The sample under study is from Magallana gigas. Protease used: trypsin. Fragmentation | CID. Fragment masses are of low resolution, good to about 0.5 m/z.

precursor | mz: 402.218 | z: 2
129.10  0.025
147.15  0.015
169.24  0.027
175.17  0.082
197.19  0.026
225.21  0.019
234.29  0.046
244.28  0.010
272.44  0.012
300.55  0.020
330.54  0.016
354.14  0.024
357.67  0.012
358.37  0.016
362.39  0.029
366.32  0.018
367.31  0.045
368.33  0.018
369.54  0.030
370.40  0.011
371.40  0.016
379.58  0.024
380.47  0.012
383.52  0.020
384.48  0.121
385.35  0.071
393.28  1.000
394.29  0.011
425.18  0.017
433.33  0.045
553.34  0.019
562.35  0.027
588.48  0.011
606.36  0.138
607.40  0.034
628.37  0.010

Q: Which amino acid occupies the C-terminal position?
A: Lysine, written K.

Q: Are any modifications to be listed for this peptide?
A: No.

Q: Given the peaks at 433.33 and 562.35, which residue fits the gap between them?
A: The step is 129.02; glutamate (E) has residue mass 129.04 and matches it.

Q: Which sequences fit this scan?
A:
  QIEAQSK (confidence 0.98)

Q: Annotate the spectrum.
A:
393.28,p-H2O++
234.29,y2
433.33,y4
362.39,y3
562.35,y5
129.10,y1-H2O
354.14,b3-NH3

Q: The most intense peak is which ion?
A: The peak at m/z 393.28 is p-H2O++: the whole peptide after loss of water.

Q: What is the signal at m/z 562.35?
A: Peak m/z 562.35 -> y5: the last 5 residues (EAQSK), charge 1+.

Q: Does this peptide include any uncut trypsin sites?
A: None were missed.

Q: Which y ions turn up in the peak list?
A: y2, y3, y4 and y5.